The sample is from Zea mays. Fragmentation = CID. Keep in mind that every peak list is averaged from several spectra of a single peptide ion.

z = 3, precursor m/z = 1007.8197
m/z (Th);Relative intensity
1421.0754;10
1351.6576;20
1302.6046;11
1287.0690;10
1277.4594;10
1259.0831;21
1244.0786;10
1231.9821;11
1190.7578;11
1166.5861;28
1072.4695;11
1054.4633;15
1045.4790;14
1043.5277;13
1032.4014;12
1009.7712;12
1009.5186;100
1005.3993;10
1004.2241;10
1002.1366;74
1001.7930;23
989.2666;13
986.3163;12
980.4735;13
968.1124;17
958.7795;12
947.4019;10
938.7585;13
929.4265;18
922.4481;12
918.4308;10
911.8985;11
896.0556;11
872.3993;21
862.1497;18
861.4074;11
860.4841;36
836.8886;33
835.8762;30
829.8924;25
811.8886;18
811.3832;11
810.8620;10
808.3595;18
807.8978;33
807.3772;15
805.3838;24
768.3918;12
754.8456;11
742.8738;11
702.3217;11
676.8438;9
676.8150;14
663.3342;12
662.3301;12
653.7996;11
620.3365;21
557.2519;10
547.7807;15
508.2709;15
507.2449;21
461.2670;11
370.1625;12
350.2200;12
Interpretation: LVHTGPGVVSM[Oxidation]AN[Deamidated]AGPN[Deamidated]TNGSQFFIC[Carbamidomethyl]TVK
Assignment confidence: 55%
Not ruled out: LVHTGPGVVSM[Oxidation]AN[Deamidated]AGPNTN[Deamidated]GSQFFIC[Carbamidomethyl]TVK 25%
The peaks do not settle the modification site.
Interpreted peaks (first sequence): 507.2449: y4 | 620.3365: y5 | 807.3772: y14 2+ | 835.8762: y15 2+ | 350.2200: b3 | 508.2709: b5 | 662.3301: b7 | 860.4841: b9 | 547.7807: b11 2+ | 1351.6576: b14 | 810.8620: b17 2+ | 861.4074: b18 2+ | 918.4308: b19 2+ | 1054.4633: b22 2+ | 1072.4695: y20-H2O 2+ | 1045.4790: b22-H2O 2+ | 1001.7930: precursor-H2O 3+ | 1002.1366: precursor-NH3 3+